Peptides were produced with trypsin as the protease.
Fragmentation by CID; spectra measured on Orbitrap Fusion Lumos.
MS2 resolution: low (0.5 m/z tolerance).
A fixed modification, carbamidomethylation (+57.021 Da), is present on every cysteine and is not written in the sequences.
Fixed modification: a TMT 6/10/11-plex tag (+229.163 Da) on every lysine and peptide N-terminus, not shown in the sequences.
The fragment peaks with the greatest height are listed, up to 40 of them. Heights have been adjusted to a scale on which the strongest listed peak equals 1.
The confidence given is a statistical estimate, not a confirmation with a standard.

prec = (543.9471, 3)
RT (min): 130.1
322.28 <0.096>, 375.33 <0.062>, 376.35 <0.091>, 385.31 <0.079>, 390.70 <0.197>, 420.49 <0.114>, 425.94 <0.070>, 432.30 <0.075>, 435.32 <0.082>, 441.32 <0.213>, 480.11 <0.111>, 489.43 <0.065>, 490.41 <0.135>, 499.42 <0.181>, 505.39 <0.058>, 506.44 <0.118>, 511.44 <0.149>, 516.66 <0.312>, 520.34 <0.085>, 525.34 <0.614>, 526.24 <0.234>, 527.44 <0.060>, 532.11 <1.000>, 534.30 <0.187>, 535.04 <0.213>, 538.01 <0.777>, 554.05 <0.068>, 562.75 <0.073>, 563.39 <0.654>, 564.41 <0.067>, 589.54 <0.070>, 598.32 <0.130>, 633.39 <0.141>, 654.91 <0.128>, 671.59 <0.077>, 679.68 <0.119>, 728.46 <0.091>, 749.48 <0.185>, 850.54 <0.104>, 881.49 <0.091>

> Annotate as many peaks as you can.
y2: 322.28
y3: 435.32
y4: 506.44
y5: 563.39
y6: 749.48
y6^2: 375.33
y7: 850.54
y7^2: 425.94
y8^2: 499.42
b3: 505.39
b4: 633.39
b6: 881.49
b6^2: 441.32
b7^2: 534.30
b8^2: 562.75
b9^2: 598.32
b10^2: 654.91
b11^2: 728.46
y4-17: 489.43
y8-18^2: 490.41
b6-18^2: 432.30
b7-18^2: 525.34
b9-18^2: 589.54
a2: 376.35
precursor-18^3: 538.01
y5 M+1: 564.41

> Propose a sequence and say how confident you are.
SSTQM(ox)TWGALFR
Confidence: 99%
Alternatives: none

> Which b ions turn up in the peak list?
b3, b4, b6, b7, b8, b9, b10 and b11.

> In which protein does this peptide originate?
Exportin-5 (XPO5, Q9HAV4), residues 369 to 380.

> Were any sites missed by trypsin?
The peptide contains none.